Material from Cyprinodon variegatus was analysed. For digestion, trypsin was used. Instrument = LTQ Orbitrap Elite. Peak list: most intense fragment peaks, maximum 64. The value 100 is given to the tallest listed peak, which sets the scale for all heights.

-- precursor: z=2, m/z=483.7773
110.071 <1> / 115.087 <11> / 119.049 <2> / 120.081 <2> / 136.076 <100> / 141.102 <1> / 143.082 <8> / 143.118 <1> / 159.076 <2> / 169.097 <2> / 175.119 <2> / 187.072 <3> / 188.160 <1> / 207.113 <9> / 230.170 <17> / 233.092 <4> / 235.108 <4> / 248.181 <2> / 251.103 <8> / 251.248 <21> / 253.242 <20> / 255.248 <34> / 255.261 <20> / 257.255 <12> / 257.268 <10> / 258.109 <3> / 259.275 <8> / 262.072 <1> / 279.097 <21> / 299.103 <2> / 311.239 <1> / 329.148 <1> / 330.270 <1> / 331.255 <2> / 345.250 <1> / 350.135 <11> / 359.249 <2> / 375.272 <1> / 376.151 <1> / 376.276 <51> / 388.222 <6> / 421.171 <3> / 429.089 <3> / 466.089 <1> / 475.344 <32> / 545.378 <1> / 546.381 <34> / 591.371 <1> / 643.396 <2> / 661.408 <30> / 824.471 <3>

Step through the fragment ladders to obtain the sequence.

With m/z 483.7773 and charge 2+, the precursor has a neutral mass of 965.540 Da.

Here is the y series, read from the C-terminus and starting from water plus a proton (19.018):
y1 376.276: +357.258 = K(+229.16)
y2 475.344: +99.068 = V
y3 546.381: +71.037 = A
y4 661.408: +115.027 = D
y5 824.471: +163.063 = Y
Remaining mass between the last y ion and MH+: 142.08 = tentatively A + A

Take a proton (1.007) as the start and read the b series from the N-terminus:
b2 143.082: +142.075 = tentatively A + A
b4 421.171: +278.089 = a mass that would fit D + Y, or F + M, or M + M(+15.99)
From the last b ion to the whole peptide (MH+ - H2O): 527.37 = residues not identified by this step

Combined: [142.075]YDAVK[TMT6plex]. These steps give only the mass of each gap.

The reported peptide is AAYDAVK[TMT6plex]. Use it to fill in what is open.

Gap 142.075 -> AA (142.074)
The whole peptide comes to 965.538 Da, against 965.540 measured.

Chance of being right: 98%
Fragment annotation: 376.276: y1, 475.344: y2, 546.381: y3, 661.408: y4, 824.471: y5, 143.082: b2, 421.171: b4, 359.249: y1-17, 643.396: y4-18, 115.087: a2, 159.076: internal DA-28, 187.072: internal DA, 207.113: internal AY-28, 235.108: internal AY, 251.103: internal YD-28, 279.097: internal YD, 350.135: internal AYD, 136.076: immonium Y, 230.170: tag ion